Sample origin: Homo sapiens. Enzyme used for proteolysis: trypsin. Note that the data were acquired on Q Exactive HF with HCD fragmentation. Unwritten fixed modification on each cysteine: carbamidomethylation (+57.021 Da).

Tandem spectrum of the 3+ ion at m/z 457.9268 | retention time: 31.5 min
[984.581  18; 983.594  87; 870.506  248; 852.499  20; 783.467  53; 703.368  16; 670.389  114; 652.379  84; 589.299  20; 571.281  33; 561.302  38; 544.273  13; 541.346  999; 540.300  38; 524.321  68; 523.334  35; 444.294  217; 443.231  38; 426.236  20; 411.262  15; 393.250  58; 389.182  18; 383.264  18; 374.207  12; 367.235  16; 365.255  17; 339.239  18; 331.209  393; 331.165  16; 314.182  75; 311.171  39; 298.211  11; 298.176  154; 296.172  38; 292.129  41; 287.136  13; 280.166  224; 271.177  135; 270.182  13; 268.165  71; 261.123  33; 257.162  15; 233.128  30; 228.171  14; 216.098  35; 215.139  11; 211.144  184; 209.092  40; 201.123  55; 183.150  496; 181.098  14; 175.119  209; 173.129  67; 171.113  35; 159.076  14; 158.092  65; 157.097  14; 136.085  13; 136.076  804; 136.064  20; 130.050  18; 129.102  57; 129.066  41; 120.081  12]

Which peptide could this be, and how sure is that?
1. GAYPLSIEPIGVR, 99%

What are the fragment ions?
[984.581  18 ?; 983.594  87 y9+; 870.506  248 y8+; 852.499  20 y8-H2O+; 783.467  53 y7+; 703.368  16 ?; 670.389  114 y6+; 652.379  84 y6-H2O+; 589.299  20 b6+; 571.281  33 ?; 561.302  38 a6+; 544.273  13 ?; 541.346  999 y5+; 540.300  38 internal PLSIE; 524.321  68 y5-NH3+; 523.334  35 ?; 444.294  217 y4+; 443.231  38 ?; 426.236  20 ?; 411.262  15 internal PLSI; 393.250  58 ?; 389.182  18 b4+; 383.264  18 ?; 374.207  12 internal YPL; 367.235  16 internal PIGV; 365.255  17 ?; 339.239  18 ?; 331.209  393 y3+; 331.165  16 ?; 314.182  75 y3-NH3+; 311.171  39 ?; 298.211  11 ?; 298.176  154 internal PLS; 296.172  38 ?; 292.129  41 b3+; 287.136  13 ?; 280.166  224 internal PLS-H2O; 271.177  135 y5++; 270.182  13 internal IGV; 268.165  71 internal PIG; 261.123  33 internal YP; 257.162  15 y2-NH3+; 233.128  30 internal YP-CO; 228.171  14 ?; 216.098  35 ?; 215.139  11 ?; 211.144  184 internal PL; 209.092  40 ?; 201.123  55 internal LS; 183.150  496 internal PL-CO; 181.098  14 ?; 175.119  209 y1+; 173.129  67 internal LS-CO; 171.113  35 internal IG; 159.076  14 ?; 158.092  65 y1-NH3+; 157.097  14 internal GV; 136.085  13 ?; 136.076  804 immonium Y; 136.064  20 ?; 130.050  18 ?; 129.102  57 internal GV-CO; 129.066  41 b2+; 120.081  12 ?]